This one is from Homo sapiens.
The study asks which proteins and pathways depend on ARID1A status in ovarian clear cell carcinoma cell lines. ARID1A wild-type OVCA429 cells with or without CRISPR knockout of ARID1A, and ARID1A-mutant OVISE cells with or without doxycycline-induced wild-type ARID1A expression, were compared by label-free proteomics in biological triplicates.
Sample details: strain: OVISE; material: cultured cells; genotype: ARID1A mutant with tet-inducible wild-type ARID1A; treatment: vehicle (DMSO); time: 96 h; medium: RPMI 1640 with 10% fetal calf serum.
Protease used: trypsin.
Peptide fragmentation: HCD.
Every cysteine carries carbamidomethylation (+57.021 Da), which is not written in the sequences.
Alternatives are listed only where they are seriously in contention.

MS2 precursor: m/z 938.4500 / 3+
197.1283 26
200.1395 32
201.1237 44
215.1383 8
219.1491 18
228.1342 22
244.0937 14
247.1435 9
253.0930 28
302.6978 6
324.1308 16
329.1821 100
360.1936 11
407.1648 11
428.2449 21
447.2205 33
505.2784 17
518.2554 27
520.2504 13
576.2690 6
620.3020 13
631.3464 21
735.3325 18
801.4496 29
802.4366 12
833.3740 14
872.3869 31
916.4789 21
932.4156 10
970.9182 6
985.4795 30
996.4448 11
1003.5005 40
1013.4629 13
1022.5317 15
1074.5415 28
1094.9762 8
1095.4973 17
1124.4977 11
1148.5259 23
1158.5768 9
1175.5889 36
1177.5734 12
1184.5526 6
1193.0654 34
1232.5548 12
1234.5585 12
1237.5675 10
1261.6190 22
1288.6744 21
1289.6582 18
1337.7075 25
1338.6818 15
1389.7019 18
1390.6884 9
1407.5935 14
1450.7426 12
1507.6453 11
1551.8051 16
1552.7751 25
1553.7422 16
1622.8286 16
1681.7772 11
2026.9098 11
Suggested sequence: TVQVPVYSEQEYQLYLHDDAWTK as its M+1 isotope
Estimated probability: 60%
Other candidates: TVQVPVYSEQEYQ[+0.9840]LYLHDDAWTK, 20%; TVQVPVYSEQ[+0.9840]EYQLYLHDDAWTK, 10%
Organism: Homo sapiens
Neutral mass: 2812.328 Da (M+1 peak)
Fragment assignments for the leading candidate: 329.1821 (b3) | 201.1237 (b2) | 1003.5005 (b9) | 1193.0654 (y19^2) | 447.2205 (internal PVYS) | 872.3869 (y7) | 985.4795 (y8) | 1148.5259 (y9) | 1261.6190 (y10) | 428.2449 (b4) | 735.3325 (y6) | 1389.7019 (y11) | 505.2784 (y4) | 1013.4629 (y16^2) | 620.3020 (y5) | 360.1936 (internal PVY) | 1681.7772 (y13) | 1094.9762 (y17^2) | 1184.5526 (y19-NH3^2) | 576.2690 (internal PVYSE)